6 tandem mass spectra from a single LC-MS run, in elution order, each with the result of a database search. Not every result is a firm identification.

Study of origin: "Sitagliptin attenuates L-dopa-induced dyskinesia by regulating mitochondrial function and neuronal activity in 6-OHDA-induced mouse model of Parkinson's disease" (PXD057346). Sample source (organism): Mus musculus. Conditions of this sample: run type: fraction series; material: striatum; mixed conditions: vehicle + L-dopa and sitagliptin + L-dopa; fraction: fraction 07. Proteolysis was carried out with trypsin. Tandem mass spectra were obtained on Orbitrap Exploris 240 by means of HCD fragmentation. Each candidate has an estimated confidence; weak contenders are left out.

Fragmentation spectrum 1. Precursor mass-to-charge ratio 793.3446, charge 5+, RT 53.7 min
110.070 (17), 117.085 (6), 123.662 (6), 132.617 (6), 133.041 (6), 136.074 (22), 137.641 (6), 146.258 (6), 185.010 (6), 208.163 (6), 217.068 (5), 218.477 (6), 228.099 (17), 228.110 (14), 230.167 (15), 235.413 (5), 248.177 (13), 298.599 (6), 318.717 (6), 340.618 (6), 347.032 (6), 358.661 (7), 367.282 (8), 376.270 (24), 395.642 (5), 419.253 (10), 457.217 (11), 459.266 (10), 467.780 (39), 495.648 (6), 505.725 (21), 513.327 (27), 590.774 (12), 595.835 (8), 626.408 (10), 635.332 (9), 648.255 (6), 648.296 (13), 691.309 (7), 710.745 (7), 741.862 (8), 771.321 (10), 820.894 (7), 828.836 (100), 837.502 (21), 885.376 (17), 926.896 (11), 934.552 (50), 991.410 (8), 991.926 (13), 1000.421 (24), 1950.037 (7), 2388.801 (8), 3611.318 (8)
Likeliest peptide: (+229.16)-GYEC(+57.02)RDAVNSC(+57.02)DITEYC(+57.02)TGDSGQ(+0.98)C(+57.02)PPNLHK(+229.16)
Assignment confidence: fair, 70%
Other contenders: (+229.16)-GYEC(+57.02)RDAVNSC(+57.02)DITEYC(+57.02)TGDSGQC(+57.02)PPNLHK(+229.16) at M+1 - speculative, 20%
Precursor neutral mass: 3961.687 Da
Labelled peaks, assuming the first:
110.070 17 immonium H
117.085 6 ?
123.662 6 ?
132.617 6 ?
133.041 6 immonium C(cam)
136.074 22 immonium Y
137.641 6 ?
146.258 6 ?
185.010 6 ?
208.163 6 ?
217.068 5 ?
218.477 6 ?
228.099 17 ?
228.110 14 ?
230.167 15 tag ion
235.413 5 ?
248.177 13 ?
298.599 6 ?
318.717 6 ?
340.618 6 ?
347.032 6 ?
358.661 7 ?
367.282 8 ?
376.270 24 y1
395.642 5 ?
419.253 10 y5(2+)
457.217 11 ?
459.266 10 y6-17(2+)
467.780 39 y6(2+)
495.648 6 ?
505.725 21 b6(2+)
513.327 27 y2
590.774 12 b8(2+)
595.835 8 ?
626.408 10 y3
635.332 9 ?
648.255 6 ?
648.296 13 ?
691.309 7 b10(2+)
710.745 7 ?
741.862 8 ?
771.321 10 b11(2+)
820.894 7 ?
828.836 100 b12(2+)
837.502 21 y5
885.376 17 b13(2+)
926.896 11 b14-18(2+)
934.552 50 y6
991.410 8 b15-18(2+)
991.926 13 ?
1000.421 24 b15(2+)
1950.037 7 ?
2388.801 8 ?
3611.318 8 ?

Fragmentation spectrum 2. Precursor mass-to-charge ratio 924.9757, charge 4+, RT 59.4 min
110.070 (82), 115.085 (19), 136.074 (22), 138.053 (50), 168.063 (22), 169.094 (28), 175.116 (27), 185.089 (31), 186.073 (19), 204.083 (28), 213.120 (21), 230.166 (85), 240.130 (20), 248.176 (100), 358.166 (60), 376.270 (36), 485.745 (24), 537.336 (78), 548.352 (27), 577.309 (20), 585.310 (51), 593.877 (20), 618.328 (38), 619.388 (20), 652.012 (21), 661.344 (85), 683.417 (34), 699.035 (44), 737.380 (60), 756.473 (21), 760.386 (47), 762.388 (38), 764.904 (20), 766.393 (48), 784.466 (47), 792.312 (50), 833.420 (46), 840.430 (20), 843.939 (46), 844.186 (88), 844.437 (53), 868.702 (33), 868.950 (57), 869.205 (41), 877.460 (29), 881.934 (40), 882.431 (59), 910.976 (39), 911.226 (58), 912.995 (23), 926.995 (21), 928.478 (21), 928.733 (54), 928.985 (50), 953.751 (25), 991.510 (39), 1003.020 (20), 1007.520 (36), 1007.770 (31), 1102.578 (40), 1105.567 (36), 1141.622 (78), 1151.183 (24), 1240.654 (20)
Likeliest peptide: (+229.16)-AFEGQAHSGK(+229.16)GPAGVELN(+0.98)SMQPVK(+229.16)ETPGNA
Assignment confidence: good, 85%
PTMs: a TMT 6/10/11-plex tag on the N-terminus, a TMT 6/10/11-plex tag on K10, deamidation on N18 and a TMT 6/10/11-plex tag on K24
Formula: C152[13C]12H261N40[15N]3O51S
Precursor neutral mass: 3695.874 Da
Labelled peaks:
110.070 82 immonium H
115.085 19 ?
136.074 22 ?
138.053 50 ?
168.063 22 ?
169.094 28 ?
175.116 27 ?
185.089 31 ?
186.073 19 ?
204.083 28 ?
213.120 21 ?
230.166 85 tag ion
240.130 20 ?
248.176 100 ?
358.166 60 y4
376.270 36 ?
485.745 24 b7(2+)
537.336 78 ?
548.352 27 ?
577.309 20 b3
585.310 51 b14(3+)
593.877 20 ?
618.328 38 b15(3+)
619.388 20 ?
652.012 21 ?
661.344 85 b16(3+)
683.417 34 PVK(+229.16)E internal
699.035 44 b17(3+)
737.380 60 b18(3+)
756.473 21 ?
760.386 47 ?
762.388 38 b5
764.904 20 b11(2+)
766.393 48 b19(3+)
784.466 47 PVK(+229.16)ET internal
792.312 50 ?
833.420 46 b6
840.430 20 b13-17(2+)
843.939 46 ?
844.186 88 ?
844.437 53 ?
868.702 33 ?
868.950 57 b14-17(2+)
869.205 41 ?
877.460 29 b14(2+)
881.934 40 ?
882.431 59 ?
910.976 39 ?
911.226 58 ?
912.995 23 ?
926.995 21 b15(2+)
928.478 21 y7-17
928.733 54 ?
928.985 50 ?
953.751 25 ?
991.510 39 b16(2+)
1003.020 20 ?
1007.520 36 ?
1007.770 31 ?
1102.578 40 ?
1105.567 36 b18(2+)
1141.622 78 y9
1151.183 24 ?
1240.654 20 ?

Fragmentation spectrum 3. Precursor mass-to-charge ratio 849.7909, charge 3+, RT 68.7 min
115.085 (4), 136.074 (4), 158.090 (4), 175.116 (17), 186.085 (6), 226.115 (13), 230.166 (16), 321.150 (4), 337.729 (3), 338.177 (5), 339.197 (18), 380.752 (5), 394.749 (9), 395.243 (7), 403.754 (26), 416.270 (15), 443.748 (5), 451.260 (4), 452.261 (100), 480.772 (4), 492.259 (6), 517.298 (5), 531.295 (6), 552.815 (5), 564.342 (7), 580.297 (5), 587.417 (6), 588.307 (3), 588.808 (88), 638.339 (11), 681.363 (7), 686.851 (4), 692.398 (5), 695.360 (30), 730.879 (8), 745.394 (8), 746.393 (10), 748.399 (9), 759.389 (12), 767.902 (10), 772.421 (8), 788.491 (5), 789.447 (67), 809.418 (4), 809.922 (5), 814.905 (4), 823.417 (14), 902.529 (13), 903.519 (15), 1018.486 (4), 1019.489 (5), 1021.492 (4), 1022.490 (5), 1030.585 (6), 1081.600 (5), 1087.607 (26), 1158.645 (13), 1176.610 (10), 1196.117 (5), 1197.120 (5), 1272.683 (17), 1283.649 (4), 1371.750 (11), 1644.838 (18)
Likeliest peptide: (+229.16)-K(+229.16)SNN(+0.98)GTDVNAGQIPQLLYR
Assignment confidence: firm, 99%
PTMs: a TMT 6/10/11-plex tag on the N-terminus, a TMT 6/10/11-plex tag on K1 and deamidation on N4
Formula: C105[13C]8H185N29[15N]2O35
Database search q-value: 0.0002
Precursor neutral mass: 2546.351 Da
Labelled peaks:
115.085 4 ?
136.074 4 immonium Y
158.090 4 y1-17
175.116 17 y1
186.085 6 NA internal
226.115 13 PQ internal
230.166 16 tag ion
321.150 4 y2-17
337.729 3 b2(2+)
338.177 5 y2
339.197 18 QIP internal
380.752 5 ?
394.749 9 b3(2+)
395.243 7 ?
403.754 26 ?
416.270 15 ?
443.748 5 b4-17(2+)
451.260 4 y3
452.261 100 b4(2+)
480.772 4 b5(2+)
492.259 6 ?
517.298 5 ?
531.295 6 b6(2+)
552.815 5 ?
564.342 7 y4
580.297 5 b7-17(2+)
587.417 6 b1
588.307 3 ?
588.808 88 b7(2+)
638.339 11 b8(2+)
681.363 7 ?
686.851 4 b9-17(2+)
692.398 5 y5
695.360 30 b9(2+)
730.879 8 b10(2+)
745.394 8 ?
746.393 10 ?
748.399 9 ?
759.389 12 b11(2+)
767.902 10 ?
772.421 8 y6-17
788.491 5 b3
789.447 67 y6
809.418 4 ?
809.922 5 ?
814.905 4 b12-17(2+)
823.417 14 b12(2+)
902.529 13 y7
903.519 15 b4
1018.486 4 ?
1019.489 5 ?
1021.492 4 ?
1022.490 5 ?
1030.585 6 y8
1081.600 5 ?
1087.607 26 y9
1158.645 13 y10
1176.610 10 b7
1196.117 5 ?
1197.120 5 ?
1272.683 17 y11
1283.649 4 ?
1371.750 11 y12
1644.838 18 y15

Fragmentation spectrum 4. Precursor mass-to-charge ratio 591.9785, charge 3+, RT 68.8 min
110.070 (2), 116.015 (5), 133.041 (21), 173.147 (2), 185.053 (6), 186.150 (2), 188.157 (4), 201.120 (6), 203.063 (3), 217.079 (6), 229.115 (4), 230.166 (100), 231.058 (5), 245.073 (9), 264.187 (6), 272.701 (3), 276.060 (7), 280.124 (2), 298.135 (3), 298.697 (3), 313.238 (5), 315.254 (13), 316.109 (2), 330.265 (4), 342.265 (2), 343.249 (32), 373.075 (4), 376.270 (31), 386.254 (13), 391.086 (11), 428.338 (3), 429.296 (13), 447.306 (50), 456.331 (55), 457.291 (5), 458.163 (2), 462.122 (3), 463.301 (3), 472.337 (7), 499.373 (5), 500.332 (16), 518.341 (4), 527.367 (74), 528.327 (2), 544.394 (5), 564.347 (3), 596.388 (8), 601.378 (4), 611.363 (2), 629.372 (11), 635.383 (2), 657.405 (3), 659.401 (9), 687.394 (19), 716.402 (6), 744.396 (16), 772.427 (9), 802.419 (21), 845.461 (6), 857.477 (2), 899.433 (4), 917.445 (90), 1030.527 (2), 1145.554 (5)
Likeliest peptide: (+229.16)-ILAC(+57.02)DDLDE(-18.01)AAK(+229.16)
Assignment confidence: fair, 80%
Precursor neutral mass: 1772.914 Da
Labelled peaks:
110.070 2 ?
116.015 5 ?
133.041 21 immonium C(cam)
173.147 2 ?
185.053 6 ?
186.150 2 ?
188.157 4 ?
201.120 6 DL-28 internal
203.063 3 DD-28 internal
217.079 6 ?
229.115 4 DL internal
230.166 100 tag ion
231.058 5 DD internal
245.073 9 ?
264.187 6 ?
272.701 3 ?
276.060 7 C(+57.02)D internal
280.124 2 ?
298.135 3 ?
298.697 3 ?
313.238 5 ?
315.254 13 a1
316.109 2 ?
330.265 4 ?
342.265 2 ?
343.249 32 b1
373.075 4 ?
376.270 31 y1
386.254 13 ?
391.086 11 C(+57.02)DD internal
428.338 3 a2
429.296 13 y2-18
447.306 50 y2
456.331 55 b2
457.291 5 ?
458.163 2 ?
462.122 3 AC(+57.02)DD internal
463.301 3 ?
472.337 7 ?
499.373 5 a3
500.332 16 y3-18
518.341 4 y3
527.367 74 b3
528.327 2 ?
544.394 5 ?
564.347 3 ?
596.388 8 ?
601.378 4 ?
611.363 2 y4-18
629.372 11 y4
635.383 2 ?
657.405 3 ?
659.401 9 a4
687.394 19 b4
716.402 6 ?
744.396 16 y5
772.427 9 ?
802.419 21 b5
845.461 6 ?
857.477 2 y6
899.433 4 b6-18
917.445 90 b6
1030.527 2 b7
1145.554 5 b8

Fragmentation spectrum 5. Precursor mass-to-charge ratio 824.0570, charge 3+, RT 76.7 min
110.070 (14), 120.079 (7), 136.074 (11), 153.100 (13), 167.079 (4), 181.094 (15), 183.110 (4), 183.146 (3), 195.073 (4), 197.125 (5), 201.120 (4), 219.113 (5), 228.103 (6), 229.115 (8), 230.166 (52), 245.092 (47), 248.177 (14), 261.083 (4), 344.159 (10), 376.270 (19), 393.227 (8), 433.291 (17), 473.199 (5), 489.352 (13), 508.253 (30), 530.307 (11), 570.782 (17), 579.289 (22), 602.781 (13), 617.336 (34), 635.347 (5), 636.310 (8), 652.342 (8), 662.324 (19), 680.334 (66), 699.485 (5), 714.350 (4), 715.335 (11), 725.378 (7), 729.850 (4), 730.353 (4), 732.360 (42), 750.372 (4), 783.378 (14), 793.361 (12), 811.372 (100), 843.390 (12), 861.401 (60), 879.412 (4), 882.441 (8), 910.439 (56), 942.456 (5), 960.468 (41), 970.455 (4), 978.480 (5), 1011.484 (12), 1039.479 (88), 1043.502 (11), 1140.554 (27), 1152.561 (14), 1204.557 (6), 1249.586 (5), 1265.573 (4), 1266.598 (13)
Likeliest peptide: unknown
Precursor neutral mass: 2469.149 Da

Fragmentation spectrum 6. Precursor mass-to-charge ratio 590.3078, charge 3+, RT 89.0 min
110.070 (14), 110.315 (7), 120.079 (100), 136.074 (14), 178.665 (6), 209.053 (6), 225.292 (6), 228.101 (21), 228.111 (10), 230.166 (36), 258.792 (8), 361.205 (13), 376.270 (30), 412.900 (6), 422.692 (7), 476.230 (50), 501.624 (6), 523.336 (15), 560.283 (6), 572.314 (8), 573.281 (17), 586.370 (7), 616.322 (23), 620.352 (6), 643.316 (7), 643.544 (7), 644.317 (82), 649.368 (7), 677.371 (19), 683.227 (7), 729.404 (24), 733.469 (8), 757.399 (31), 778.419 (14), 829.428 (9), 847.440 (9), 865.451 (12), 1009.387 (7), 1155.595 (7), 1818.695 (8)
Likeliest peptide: (+229.16)-MDPAIFSTGD(-18.01)FK(+229.16)
Assignment confidence: good, 90%
PTMs: a TMT 6/10/11-plex tag on the N-terminus, dehydration on D10 and a TMT 6/10/11-plex tag on K12
Formula: C76[13C]8H127N15[15N]2O22S
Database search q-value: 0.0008
Precursor neutral mass: 1767.902 Da
Labelled peaks:
110.070 14 ?
110.315 7 ?
120.079 100 immonium F
136.074 14 ?
178.665 6 ?
209.053 6 ?
225.292 6 ?
228.101 21 ?
228.111 10 ?
230.166 36 tag ion
258.792 8 ?
361.205 13 b1
376.270 30 y1
412.900 6 ?
422.692 7 ?
476.230 50 b2
501.624 6 ?
523.336 15 y2
560.283 6 ?
572.314 8 ?
573.281 17 b3
586.370 7 ?
616.322 23 a4
620.352 6 y3
643.316 7 ?
643.544 7 ?
644.317 82 b4
649.368 7 ?
677.371 19 y4
683.227 7 ?
729.404 24 a5
733.469 8 ?
757.399 31 b5
778.419 14 y5
829.428 9 ?
847.440 9 y6-18
865.451 12 y6
1009.387 7 ?
1155.595 7 ?
1818.695 8 ?